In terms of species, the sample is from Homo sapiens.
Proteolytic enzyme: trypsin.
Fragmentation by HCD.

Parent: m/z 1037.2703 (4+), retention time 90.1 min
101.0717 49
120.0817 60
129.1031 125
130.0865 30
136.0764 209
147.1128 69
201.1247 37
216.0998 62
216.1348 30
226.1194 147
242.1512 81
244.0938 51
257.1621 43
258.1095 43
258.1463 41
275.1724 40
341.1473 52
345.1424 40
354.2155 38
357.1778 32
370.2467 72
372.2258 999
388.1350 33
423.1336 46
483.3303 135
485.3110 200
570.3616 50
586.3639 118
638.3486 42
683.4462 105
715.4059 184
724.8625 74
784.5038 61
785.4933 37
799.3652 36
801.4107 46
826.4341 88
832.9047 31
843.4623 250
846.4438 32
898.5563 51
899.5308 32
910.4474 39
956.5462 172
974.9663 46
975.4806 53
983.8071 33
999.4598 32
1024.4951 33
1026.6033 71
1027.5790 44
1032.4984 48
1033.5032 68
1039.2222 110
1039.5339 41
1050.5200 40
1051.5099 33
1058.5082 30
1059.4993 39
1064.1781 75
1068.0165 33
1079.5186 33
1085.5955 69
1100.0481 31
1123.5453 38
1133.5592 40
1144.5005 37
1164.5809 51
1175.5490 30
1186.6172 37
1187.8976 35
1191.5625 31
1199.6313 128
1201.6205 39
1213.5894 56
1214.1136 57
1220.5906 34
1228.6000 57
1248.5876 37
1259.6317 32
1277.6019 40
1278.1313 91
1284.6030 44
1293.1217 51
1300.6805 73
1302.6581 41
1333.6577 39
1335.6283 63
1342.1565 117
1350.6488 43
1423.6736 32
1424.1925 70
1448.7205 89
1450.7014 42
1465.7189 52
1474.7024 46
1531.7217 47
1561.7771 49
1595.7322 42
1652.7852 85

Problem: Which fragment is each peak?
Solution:
- 147.1128: y1
- 275.1724: y2
- 372.2258: y3
- 485.3110: y4
- 586.3639: y5
- 715.4059: y6
- 843.4623: y7
- 956.5462: y8
- 1085.5955: y9
- 1199.6313: y10
- 1300.6805: y11
- 1228.6000: y20++
- 1293.1217: y21++
- 257.1621: b2
- 370.2467: b3
- 483.3303: b4
- 570.3616: b5
- 683.4462: b6
- 784.5038: b7
- 1026.6033: b9
- 1186.6172: b10
- 1448.7205: b12
- 724.8625: b12++
- 1561.7771: b13
- 910.4474: b15++
- 974.9663: b16++
- 1024.4951: b17++
- 1068.0165: b18++
- 1213.5894: b20++
- 1342.1565: b22++
- 1423.6736: b23++
- 1595.7322: b26++
- 1064.1781: b26+++
- 129.1031: y1-H2O
- 130.0865: y1-NH3
- 258.1463: y2-NH3
- 354.2155: y3-H2O
- 826.4341: y7-NH3
- 1284.6030: y21-NH3++
- 1059.4993: b18-NH3++
- 1123.5453: b19-NH3++
- 1333.6577: b22-NH3++
- 1465.7189: b24-NH3++
- 201.1247: LS internal
- 216.0998: TN internal
- 216.1348: SK internal
- 226.1194: PQ internal
- 242.1512: QL internal
- 244.0938: NE internal
- 258.1095: QE internal
- 345.1424: TNE internal
- 357.1778: NEL internal
- 388.1350: EEE internal
- 423.1336: C[Carbamidomethyl]FD internal
- 101.0717: Imm-Q
- 120.0817: Imm-F
- 136.0764: Imm-Y

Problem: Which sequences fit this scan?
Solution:
1. KQLLSLTNQC[Carbamidomethyl]FDIEEEVSKYQEYTNELQETLPQK - firm

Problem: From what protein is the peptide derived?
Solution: Serine/threonine-protein kinase TBK1 (TBK1, Q9UHD2), residues 628 to 661.